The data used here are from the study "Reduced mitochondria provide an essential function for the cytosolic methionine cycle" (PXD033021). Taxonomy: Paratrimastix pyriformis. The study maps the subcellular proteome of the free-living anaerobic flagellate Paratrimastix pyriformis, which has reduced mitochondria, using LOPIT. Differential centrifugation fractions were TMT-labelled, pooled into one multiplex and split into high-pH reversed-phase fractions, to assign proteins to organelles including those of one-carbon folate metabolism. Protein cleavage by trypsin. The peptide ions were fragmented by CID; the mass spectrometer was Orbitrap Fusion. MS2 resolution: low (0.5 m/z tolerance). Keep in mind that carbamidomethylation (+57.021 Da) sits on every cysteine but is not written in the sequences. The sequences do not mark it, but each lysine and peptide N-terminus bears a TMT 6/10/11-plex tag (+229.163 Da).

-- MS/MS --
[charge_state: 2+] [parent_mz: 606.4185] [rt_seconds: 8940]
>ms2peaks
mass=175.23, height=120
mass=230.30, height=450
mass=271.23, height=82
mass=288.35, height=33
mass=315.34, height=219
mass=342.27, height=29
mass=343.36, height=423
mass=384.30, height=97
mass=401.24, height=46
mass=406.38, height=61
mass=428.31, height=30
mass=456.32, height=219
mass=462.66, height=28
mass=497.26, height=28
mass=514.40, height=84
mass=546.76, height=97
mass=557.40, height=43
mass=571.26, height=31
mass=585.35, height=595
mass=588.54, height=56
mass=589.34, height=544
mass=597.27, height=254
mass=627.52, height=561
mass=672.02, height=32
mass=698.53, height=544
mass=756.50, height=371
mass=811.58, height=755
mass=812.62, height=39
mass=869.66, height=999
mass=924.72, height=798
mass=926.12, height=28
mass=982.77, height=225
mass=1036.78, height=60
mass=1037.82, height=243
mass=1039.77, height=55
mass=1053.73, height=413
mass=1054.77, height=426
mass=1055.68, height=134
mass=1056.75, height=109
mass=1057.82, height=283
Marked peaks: 175.23 y1 +R, 288.35 y2 +L, 401.24 y3 +L, 514.40 y4 +I, 627.52 y5 +I, 756.50 y6 +E, 869.66 y7 +I, 343.36 b1 +I, 456.32 b2 +I, 585.35 b3 +E, 698.53 b4 +I, 811.58 b5 +I, 924.72 b6 +L, 1037.82 b7 +L, 271.23 y2-NH3, 384.30 y3-NH3, 315.34 a1, 428.31 a2, 557.40 a3, 597.27 parent-H2O++, 812.62 b5 13C
ID: IIEIILLR [80%]; or LLELLLLR [15%]
The I/L forms fit the peaks equally well.